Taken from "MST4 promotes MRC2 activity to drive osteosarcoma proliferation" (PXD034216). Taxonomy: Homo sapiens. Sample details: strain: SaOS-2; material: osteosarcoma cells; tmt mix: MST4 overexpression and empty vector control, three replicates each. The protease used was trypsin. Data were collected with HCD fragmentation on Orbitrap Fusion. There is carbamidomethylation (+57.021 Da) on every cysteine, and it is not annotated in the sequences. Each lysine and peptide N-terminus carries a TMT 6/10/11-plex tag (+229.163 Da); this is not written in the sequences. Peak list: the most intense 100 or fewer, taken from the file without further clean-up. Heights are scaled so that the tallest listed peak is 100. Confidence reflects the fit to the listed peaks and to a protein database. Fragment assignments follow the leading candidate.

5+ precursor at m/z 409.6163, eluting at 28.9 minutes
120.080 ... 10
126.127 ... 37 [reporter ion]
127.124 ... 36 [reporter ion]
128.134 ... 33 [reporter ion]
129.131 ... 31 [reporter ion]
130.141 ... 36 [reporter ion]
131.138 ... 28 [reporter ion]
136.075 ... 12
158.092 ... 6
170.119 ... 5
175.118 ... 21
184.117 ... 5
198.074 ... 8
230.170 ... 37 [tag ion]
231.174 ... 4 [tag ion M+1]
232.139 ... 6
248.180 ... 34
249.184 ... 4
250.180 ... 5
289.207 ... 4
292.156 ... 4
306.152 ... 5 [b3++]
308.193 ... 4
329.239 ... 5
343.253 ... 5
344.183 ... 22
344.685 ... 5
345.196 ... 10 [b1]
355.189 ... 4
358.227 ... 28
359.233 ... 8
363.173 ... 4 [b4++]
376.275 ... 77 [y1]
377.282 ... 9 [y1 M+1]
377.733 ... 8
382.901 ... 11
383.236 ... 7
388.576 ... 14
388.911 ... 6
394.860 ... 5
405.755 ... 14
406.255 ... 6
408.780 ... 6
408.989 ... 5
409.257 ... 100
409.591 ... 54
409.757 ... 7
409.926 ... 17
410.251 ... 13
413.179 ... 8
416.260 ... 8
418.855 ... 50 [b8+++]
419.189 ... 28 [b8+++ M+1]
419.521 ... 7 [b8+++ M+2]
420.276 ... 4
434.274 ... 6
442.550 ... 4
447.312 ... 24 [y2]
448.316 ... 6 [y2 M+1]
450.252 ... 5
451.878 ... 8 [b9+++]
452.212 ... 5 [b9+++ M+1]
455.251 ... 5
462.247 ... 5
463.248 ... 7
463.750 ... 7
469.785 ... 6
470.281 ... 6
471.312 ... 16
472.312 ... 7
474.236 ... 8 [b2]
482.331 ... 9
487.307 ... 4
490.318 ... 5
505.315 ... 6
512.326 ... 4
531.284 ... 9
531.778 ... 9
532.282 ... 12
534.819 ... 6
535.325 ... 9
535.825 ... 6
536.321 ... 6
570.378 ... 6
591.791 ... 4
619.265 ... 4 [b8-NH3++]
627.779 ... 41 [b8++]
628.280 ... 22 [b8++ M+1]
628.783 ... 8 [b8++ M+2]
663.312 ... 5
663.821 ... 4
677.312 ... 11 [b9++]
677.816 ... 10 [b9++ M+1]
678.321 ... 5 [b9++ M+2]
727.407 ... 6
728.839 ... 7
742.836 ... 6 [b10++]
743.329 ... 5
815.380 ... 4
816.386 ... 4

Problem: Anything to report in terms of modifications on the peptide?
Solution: The answer is no.

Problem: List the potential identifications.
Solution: DEHNEERDVMLAK (confident, 99%)

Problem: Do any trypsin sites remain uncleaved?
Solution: 1, after R7.

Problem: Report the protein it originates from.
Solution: DNA replication licensing factor MCM5 (MCM5, P33992), residues 522 to 534.